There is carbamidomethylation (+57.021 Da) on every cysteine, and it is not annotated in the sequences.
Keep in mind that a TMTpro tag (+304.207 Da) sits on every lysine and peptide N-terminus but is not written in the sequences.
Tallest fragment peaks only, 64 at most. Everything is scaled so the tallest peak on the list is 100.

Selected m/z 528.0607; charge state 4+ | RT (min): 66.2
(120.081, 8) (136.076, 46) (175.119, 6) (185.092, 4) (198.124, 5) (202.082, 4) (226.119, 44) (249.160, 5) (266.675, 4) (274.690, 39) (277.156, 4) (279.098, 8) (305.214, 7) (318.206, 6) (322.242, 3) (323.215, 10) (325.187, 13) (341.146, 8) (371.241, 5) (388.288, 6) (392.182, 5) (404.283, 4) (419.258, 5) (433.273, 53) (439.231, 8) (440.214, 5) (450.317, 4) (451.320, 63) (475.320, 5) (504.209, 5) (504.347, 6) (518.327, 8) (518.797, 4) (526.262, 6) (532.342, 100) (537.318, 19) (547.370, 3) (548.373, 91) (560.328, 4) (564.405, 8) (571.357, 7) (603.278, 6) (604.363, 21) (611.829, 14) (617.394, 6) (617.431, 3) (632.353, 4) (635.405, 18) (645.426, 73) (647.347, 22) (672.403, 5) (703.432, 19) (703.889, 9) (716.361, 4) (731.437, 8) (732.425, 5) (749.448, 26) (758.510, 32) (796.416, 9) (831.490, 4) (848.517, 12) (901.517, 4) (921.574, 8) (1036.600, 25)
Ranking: {"QVLLYDPQVNSPK": "99%"}
PTMs: only the fixed ones
Elemental formula: C84[13C]14H159N19[15N]4O27
Monoisotopic mass: 2108.2127 Da
Matched intensity: 79%
Taxon: Mus musculus
Annotation:
- 451.320: y1+
- 548.373: y2+
- 274.690: y2++
- 635.405: y3+
- 318.206: y3++
- 749.448: y4+
- 848.517: y5+
- 537.318: y7++
- 433.273: b1+
- 532.342: b2+
- 645.426: b3+
- 758.510: b4+
- 921.574: b5+
- 1036.600: b6+
- 617.394: y3-H2O+
- 731.437: y4-H2O+
- 732.425: y4-NH3+
- 831.490: y5-NH3+
- 504.347: a2+
- 617.431: a3+
- 185.092: int. SP
- 198.124: int. PQ-CO
- 202.082: int. NS
- 226.119: int. PQ
- 249.160: int. LY-CO
- 277.156: int. LY
- 279.098: int. YD
- 325.187: int. PQV
- 341.146: int. DPQ
- 392.182: int. LYD
- 439.231: int. PQVN
- 440.214: int. DPQV
- 504.209: int. YDPQ
- 526.262: int. PQVNS
- 136.076: Imm-Y
- 305.214: intact tag

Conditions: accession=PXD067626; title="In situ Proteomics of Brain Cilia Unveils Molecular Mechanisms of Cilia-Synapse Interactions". Sampled organism(s): Mus musculus. The sample: extract: streptavidin-enriched biotinylated proteins; fraction: fraction 7. The enzyme used for digestion was trypsin. The fragments were produced by HCD.